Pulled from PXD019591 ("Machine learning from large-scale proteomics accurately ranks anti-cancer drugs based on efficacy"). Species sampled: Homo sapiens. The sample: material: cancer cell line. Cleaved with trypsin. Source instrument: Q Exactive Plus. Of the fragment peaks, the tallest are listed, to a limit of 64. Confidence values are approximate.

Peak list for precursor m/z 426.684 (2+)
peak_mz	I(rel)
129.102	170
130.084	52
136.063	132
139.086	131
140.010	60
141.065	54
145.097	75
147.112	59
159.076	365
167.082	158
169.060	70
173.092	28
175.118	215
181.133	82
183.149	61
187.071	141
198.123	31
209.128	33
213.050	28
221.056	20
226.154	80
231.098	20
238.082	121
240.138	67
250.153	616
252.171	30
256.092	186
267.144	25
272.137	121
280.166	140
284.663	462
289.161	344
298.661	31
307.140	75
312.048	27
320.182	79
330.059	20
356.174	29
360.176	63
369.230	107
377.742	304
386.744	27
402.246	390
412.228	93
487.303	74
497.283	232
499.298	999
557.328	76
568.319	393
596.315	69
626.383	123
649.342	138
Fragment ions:
159.076	a2
169.060	b2-H2O
175.118	y1
187.071	b2
250.153	y4^2
256.092	b3-H3PO4
272.137	y2-NH3
284.663	y5-H3PO4^2
289.161	y2
320.182	y6-H3PO4^2
402.246	y3
499.298	y4
568.319	y5-H3PO4
Call: DAS[Phospho]PINR
Conf.: high
Modified residues: phosphorylation on S3; Monoisotopic mass: 851.3538 Da; Explained intensity: 58%; Backbone bonds with an ion: 5 of 6; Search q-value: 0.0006; Source protein: Serine/threonine-protein kinase PRP4 homolog (PRP4K, Q13523); Organism: Homo sapiens; Precursor neutral mass: 851.353 Da; Stretches of unproven order: D1-A2